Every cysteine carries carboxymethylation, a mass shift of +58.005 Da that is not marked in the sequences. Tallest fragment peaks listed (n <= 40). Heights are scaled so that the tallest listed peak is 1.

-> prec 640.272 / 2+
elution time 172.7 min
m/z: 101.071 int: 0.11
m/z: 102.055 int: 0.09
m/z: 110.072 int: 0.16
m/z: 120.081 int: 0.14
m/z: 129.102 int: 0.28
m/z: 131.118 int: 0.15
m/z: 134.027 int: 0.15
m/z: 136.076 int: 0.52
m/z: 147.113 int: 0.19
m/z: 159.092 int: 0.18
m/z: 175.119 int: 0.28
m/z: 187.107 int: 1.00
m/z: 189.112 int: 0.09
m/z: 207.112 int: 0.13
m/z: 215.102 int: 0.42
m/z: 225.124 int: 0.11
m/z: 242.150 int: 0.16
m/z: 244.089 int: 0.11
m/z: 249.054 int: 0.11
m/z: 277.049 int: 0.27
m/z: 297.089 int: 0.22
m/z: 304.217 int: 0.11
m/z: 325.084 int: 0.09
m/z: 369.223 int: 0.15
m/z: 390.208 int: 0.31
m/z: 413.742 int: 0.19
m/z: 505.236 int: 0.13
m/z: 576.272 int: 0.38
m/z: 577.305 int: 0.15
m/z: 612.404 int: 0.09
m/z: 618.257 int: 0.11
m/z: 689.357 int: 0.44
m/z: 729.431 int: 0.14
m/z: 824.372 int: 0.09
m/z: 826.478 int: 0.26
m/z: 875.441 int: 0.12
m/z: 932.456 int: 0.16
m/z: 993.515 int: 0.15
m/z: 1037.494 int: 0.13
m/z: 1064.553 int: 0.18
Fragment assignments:
m/z 175.119: y1
m/z 390.208: y4
m/z 505.236: y5
m/z 576.272: y6
m/z 689.357: y7
m/z 875.441: y8
m/z 932.456: y9
m/z 277.049: b2
m/z 134.027: a1
m/z 249.054: a2
m/z 159.092: immonium W
Best hit: CDAGWLADGSAR, probability 0.99
Chemical formula: C52H78N16O20S
Explained intensity: 31%
Bonds covered: 8 of 11
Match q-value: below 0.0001
Measured neutral mass: 1278.529 Da
Order taken from the database: C1-D2, G9-A11

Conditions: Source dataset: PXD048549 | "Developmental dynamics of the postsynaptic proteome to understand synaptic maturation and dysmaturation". Species listed for the study: Callithrix jacchus and Mus musculus. Experimental condition: health: normal; time: adult; extract: postsynaptic density fraction. The peptides result from digestion with trypsin. The peptide ions were fragmented by HCD; the mass spectrometer was Q Exactive HF-X.